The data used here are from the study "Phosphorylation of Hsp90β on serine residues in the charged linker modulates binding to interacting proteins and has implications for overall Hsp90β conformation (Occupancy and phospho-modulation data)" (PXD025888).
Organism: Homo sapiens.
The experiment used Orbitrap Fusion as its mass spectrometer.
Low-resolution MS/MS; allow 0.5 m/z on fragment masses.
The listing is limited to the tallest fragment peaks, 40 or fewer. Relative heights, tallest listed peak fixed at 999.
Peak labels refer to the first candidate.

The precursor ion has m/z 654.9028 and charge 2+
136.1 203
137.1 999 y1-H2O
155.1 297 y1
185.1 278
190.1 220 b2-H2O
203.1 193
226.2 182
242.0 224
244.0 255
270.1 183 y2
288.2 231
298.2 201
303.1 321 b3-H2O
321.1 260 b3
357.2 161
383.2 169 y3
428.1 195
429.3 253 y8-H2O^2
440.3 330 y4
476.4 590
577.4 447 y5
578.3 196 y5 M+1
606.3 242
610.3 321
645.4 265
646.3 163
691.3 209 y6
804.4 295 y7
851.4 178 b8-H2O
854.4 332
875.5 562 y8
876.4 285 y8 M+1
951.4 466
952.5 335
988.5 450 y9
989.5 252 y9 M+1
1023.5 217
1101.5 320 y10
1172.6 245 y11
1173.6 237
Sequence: K(+8)ALLALNHGLDK(+8) (confidence 0.99)
Mass error: +1.1 ppm | Intensity explained: 55% | Backbone bonds with an ion: 11 of 11 | Organism: Homo sapiens | Measured neutral mass: 1307.791 Da